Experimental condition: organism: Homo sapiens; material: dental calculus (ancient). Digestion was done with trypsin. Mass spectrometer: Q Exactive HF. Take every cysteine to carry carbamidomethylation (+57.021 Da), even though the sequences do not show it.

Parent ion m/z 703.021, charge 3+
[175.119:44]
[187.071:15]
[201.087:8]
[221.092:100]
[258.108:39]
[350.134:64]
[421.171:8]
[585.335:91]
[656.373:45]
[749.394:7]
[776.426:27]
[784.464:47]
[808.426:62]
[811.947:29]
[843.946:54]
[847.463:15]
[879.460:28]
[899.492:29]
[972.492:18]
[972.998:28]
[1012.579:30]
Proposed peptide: YGQ[Deamidated]AATQQM[Oxidation]VLDKAPEIAR (99%)
Modified residues: deamidation on Q3 and oxidation on M9 | Elemental formula: C90H147N25O31S | Calculated monoisotopic mass: 2106.0416 Da | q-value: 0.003 | Observed mass: 2106.041 Da
Explained peaks:
ion	m/z
b2	221.092
y5	585.335
b3	350.134
y14 2+	808.426
y15 2+	843.946
y7	784.464
y6	656.373
y1	175.119
internal-GQ[Deamidated]A	258.108
y9	1012.579
y8	899.492
y15-CH4SO 2+	811.947
y16 2+	879.460
y18 2+ 13C	972.998
y14-CH4SO 2+	776.426
y18 2+	972.492
y16-CH4SO 2+	847.463
internal-GQ[Deamidated]	187.071
internal-Q[Deamidated]A	201.087
b4	421.171
y13-NH3 2+	749.394